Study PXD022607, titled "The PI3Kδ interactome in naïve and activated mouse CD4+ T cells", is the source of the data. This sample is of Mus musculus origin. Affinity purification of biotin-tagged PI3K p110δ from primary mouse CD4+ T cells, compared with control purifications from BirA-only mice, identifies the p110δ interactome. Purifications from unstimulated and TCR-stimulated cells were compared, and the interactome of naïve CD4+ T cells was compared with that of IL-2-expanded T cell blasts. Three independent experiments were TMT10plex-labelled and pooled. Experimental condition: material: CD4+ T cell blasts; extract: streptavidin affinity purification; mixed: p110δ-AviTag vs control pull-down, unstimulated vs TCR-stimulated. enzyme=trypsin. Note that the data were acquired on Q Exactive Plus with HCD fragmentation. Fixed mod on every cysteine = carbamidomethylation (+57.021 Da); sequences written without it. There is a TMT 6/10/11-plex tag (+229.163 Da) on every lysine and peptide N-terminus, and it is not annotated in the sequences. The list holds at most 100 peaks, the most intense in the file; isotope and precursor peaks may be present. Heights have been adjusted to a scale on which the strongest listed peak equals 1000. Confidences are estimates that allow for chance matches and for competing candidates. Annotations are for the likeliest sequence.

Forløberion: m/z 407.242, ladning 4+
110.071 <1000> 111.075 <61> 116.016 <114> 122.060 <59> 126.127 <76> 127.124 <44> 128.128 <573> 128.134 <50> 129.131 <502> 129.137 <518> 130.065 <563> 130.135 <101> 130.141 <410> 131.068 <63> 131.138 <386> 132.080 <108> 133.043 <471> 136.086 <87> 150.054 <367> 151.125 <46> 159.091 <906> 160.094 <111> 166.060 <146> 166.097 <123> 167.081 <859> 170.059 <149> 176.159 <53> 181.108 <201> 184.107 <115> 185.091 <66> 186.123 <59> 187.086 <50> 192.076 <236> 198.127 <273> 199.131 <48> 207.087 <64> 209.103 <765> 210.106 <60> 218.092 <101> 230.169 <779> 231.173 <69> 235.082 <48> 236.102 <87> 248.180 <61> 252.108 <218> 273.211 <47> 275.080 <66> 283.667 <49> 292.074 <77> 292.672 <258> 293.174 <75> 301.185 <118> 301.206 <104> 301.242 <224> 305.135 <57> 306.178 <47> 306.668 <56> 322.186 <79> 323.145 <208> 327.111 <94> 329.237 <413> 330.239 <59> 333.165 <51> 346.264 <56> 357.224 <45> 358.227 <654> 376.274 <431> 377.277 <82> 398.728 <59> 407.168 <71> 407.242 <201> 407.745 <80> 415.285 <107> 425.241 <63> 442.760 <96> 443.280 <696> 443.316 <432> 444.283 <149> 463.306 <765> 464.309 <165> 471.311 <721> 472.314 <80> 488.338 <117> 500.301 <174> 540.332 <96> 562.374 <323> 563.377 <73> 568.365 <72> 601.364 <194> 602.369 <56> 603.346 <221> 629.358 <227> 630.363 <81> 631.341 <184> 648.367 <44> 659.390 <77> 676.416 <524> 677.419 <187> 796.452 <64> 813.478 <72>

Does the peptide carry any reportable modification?
The answer is no.

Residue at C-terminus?
K, lysine.

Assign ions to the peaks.
  376.274 y1 +K
  463.306 y2 +S
  562.374 y3 +V
  676.416 y4 +N
  442.760 y6(2+) +AH
  329.237 b1 +V
  443.280 b2 +N
  629.358 b3 +W
  813.478 b5 +LA
  659.390 y4-NH3
  398.728 y5-NH3(2+)
  796.452 b5-NH3
  301.242 a1
  415.285 a2
  601.364 a3
  407.242 precursor(4+)
  322.186 internal-LAH
  323.145 internal-AHN
  110.071 imm H
  159.091 imm W
  230.169 tag ion
  126.127 tag reporter
  127.124 tag reporter
  128.128 tag reporter
  128.134 tag reporter
  129.131 tag reporter
  129.137 tag reporter
  130.135 tag reporter
  130.141 tag reporter
  131.138 tag reporter
  111.075 imm H iso1
  160.094 imm W iso1
  231.173 tag ion iso1
  330.239 b1 iso1
  377.277 y1 iso1
  444.283 b2 iso1
  464.309 y2 iso1
  563.377 y3 iso1
  602.369 a3 iso1
  630.363 b3 iso1
  677.419 y4 iso1

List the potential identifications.
VNWLAHNVSK (prob. 0.99)